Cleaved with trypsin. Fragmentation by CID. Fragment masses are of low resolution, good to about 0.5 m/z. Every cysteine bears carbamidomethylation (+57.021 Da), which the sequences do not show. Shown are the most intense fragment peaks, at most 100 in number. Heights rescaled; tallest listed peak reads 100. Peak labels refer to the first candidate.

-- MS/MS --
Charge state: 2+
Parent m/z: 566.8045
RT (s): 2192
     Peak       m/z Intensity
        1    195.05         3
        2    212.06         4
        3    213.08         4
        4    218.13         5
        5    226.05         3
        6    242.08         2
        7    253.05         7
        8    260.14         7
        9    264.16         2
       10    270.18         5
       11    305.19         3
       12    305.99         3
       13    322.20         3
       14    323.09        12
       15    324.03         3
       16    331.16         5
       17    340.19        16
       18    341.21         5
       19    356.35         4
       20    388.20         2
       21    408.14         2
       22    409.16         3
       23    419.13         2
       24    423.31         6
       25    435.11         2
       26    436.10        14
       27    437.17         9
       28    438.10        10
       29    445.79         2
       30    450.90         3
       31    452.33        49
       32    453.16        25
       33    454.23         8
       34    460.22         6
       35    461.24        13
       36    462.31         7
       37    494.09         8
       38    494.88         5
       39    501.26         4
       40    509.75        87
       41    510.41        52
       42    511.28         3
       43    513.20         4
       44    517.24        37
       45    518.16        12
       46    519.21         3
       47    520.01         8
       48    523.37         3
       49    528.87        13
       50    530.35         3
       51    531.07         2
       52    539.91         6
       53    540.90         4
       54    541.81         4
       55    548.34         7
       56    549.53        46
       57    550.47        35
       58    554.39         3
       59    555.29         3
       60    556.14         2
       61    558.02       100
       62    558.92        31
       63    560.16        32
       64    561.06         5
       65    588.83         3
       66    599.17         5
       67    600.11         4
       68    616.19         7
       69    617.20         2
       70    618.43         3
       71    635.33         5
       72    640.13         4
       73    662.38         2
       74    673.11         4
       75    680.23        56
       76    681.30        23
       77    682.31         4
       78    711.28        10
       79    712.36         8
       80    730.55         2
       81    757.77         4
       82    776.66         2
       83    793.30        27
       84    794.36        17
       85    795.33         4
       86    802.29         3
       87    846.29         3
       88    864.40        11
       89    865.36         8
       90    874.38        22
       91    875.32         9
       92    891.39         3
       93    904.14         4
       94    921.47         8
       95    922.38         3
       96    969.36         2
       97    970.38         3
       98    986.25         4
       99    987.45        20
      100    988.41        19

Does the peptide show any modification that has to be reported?
No.

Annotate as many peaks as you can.
m/z 218.13: y2
m/z 331.16: y3
m/z 460.22: y4
m/z 517.24: y5
m/z 680.23: y6
m/z 793.30: y7
m/z 921.47: y8
m/z 461.24: y8++
m/z 509.75: y9++
m/z 212.06: b2
m/z 340.19: b3
m/z 616.19: b5
m/z 802.29: b7
m/z 195.05: b2-NH3
m/z 323.09: b3-NH3
m/z 435.11: b4-H2O
m/z 436.10: b4-NH3
m/z 599.17: b5-NH3
m/z 969.36: b9-NH3
m/z 558.02: precursor-H2O++
m/z 518.16: y5 isotope
m/z 617.20: b5 isotope
m/z 681.30: y6 isotope
m/z 794.36: y7 isotope
m/z 922.38: y8 isotope

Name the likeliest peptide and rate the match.
* NPQLYGELAK - 99%

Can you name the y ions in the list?
y2, y3, y4, y5, y6, y7, y8 and y9.